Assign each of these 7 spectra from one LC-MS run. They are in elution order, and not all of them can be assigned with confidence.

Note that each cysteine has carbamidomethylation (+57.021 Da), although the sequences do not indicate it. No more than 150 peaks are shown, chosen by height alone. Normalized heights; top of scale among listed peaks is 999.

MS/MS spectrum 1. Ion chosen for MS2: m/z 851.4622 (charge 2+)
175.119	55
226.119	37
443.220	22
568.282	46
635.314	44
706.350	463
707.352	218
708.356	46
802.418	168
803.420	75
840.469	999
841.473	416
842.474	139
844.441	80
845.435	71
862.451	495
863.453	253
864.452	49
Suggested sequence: unidentified

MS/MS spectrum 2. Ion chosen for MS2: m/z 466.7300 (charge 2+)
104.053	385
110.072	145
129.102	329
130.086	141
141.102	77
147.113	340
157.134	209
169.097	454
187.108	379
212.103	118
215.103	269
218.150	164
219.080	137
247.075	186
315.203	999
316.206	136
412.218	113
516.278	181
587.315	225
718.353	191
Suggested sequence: VDMASNPAK
Conf.: 0.99
Mods: none
Protein's organism: Mus musculus
Identified fragments: y3 315.203 | internal-PA 169.097 | imm(M) 104.053 | a2 187.108 | y1 147.113 | y1-H2O 129.102 | b2 215.103 | y6 587.315 | y7 718.353 | internal-DM 247.075 | y5 516.278 | y2 218.150 | y1-NH3 130.086 | internal-DM-CO 219.080 | y3 M+1 316.206 | internal-NP 212.103 | y4-NH3 412.218 | internal-PA-CO 141.102

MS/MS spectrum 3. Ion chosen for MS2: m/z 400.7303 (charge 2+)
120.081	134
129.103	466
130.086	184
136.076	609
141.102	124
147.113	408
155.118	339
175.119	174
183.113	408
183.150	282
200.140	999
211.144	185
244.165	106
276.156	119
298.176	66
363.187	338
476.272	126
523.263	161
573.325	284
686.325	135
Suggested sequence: KAVPEEK
Conf.: 0.25
Identified fragments: b2 200.140 | y1-H2O 129.103 | b2-NH3 183.113 | y1 147.113 | y1-NH3 130.086 | y2 276.156

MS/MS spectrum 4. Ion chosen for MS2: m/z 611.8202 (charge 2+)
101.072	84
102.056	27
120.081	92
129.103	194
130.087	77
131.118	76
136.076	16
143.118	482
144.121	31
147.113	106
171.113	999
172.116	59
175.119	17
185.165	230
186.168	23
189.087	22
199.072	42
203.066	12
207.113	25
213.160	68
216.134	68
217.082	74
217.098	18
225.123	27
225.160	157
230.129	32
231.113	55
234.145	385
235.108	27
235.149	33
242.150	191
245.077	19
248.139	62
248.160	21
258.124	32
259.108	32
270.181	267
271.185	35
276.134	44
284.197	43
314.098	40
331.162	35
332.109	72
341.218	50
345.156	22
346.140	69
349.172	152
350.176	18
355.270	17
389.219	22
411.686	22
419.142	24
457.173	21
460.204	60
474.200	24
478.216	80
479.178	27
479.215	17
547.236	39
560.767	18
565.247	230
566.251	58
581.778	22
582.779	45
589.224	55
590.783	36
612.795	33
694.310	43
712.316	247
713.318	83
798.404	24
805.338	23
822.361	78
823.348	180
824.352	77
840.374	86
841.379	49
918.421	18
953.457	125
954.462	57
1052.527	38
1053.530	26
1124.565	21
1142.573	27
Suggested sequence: VAVIQFSEDSK
Conf.: 0.99
Mods: none
Protein's organism: Mus musculus
Identified fragments: b2 171.113 | a2 143.118 | y2 234.145 | b3 270.181 | y6 712.316 | y5 565.247 | internal-VI-CO 185.165 | y1-H2O 129.103 | internal-IQ 242.150 | y7-NH3 823.348 | y3 349.172 | y8 953.457 | y1 147.113 | imm(F) 120.081 | y7 840.374 | imm(Q) 101.072 | y6 M+1 713.318 | y4 478.216 | y7-H2O 822.361 | y1-NH3 130.087 | y7-NH3 M+1 824.352 | internal-SE 217.082 | internal-SED 332.109 | internal-VI 213.160 | y2-H2O 216.134 | internal-QF-CO 248.139 | y4-H2O 460.204 | b2 M+1 172.116 | y5 M+1 566.251 | y8 M+1 954.462 | internal-VIQ 341.218 | y7 M+1 841.379 | internal-QF 276.134 | internal-AVI 284.197 | y6-H2O 694.310 | internal-SE-H2O 199.072 | internal-SED-H2O 314.098 | y5-H2O 547.236 | y9 1052.527 | b3 M+1 271.185 | y3-H2O 331.162 | y2 M+1 235.149 | a2 M+1 144.121 | internal-FSED 479.178 | imm(E) 102.056 | internal-FS 235.108 | y9 M+1 1053.530 | internal-FS-CO 207.113 | internal-SEDS 419.142 | internal-VI-CO M+1 186.168 | y7-H2O++ 411.686 | internal-SE-CO 189.087 | internal-IQF 389.219 | internal-ED 245.077 | y3 M+1 350.176 | internal-FS-H2O 217.098 | y4 M+1 479.215 | internal-DS 203.066

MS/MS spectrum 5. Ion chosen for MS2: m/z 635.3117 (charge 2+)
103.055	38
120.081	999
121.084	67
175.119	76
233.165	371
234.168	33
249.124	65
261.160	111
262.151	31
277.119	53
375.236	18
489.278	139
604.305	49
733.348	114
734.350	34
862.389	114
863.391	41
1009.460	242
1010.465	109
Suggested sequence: FLFEEDNLSR
Conf.: 0.99
Mods: none
Protein's organism: Mus musculus
Identified fragments: imm(F) 120.081 | a2 233.165 | y8 1009.460 | y4 489.278 | y6 733.348 | y7 862.389 | b2 261.160 | y8 M+1 1010.465 | y1 175.119 | imm(F) M+1 121.084 | internal-FE-CO 249.124 | internal-FE 277.119 | y5 604.305 | y7 M+1 863.391 | y6 M+1 734.350 | a2 M+1 234.168 | y2 262.151 | y3 375.236

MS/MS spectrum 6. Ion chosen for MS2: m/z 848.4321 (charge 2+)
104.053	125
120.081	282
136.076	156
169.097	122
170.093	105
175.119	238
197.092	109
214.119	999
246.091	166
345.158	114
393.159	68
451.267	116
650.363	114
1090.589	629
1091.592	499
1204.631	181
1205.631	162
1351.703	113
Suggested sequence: VNMFNPTLEAQYIR
Conf.: 0.99
Mods: none
Protein's organism: Mus musculus
Identified fragments: b2 214.119 | y9 1090.589 | y9 M+1 1091.592 | imm(F) 120.081 | y1 175.119 | y10 1204.631 | internal-NM 246.091 | y10 M+1 1205.631 | imm(Y) 136.076 | imm(M) 104.053 | y3 451.267 | b3 345.158 | y5 650.363 | y11 1351.703 | b2-NH3 197.092 | internal-NMF 393.159

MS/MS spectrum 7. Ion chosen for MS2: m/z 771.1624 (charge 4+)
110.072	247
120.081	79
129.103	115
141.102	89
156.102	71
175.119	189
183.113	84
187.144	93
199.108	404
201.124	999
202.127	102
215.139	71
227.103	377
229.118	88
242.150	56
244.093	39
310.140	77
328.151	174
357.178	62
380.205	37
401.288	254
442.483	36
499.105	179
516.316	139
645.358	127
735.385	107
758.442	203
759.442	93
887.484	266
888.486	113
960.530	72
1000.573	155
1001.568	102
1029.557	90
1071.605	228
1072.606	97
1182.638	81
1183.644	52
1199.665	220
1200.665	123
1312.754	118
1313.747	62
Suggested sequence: DLPETLNELHLDHNKIQAIELEDLLR
Conf.: 0.90
Mods: none
Protein's organism: Mus musculus
Identified fragments: a2 201.124 | internal-PE-CO 199.108 | internal-PE 227.103 | y7 887.484 | y3 401.288 | imm(H) 110.072 | y9 1071.605 | y10 1199.665 | y6 758.442 | y1 175.119 | internal-PET 328.151 | y8 1000.573 | y4 516.316 | y5 645.358 | y10 M+1 1200.665 | y11 1312.754 | y7 M+1 888.486 | y8 M+1 1001.568 | a2 M+1 202.127 | y9 M+1 1072.606 | y6 M+1 759.442 | internal-TL-CO 187.144 | b2 229.118 | y10-NH3 1182.638 | internal-PET-H2O 310.140 | y16++ 960.530 | internal-TL 215.139 | y11 M+1 1313.747 | internal-LNE 357.178 | internal-IQ 242.150 | y10-NH3 M+1 1183.644 | internal-NE 244.093 | internal-HNK 380.205

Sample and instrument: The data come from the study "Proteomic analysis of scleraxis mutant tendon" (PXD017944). The sample was obtained from Mus musculus. Conditions of this sample: material: plantaris tendon; genotype: scleraxis mutant; treatment: mechanical overload; time: 14 days overload; extract: 4 M guanidine-HCl soluble fraction. The peptides come from proteins digested with trypsin. These spectra were measured on Q Exactive.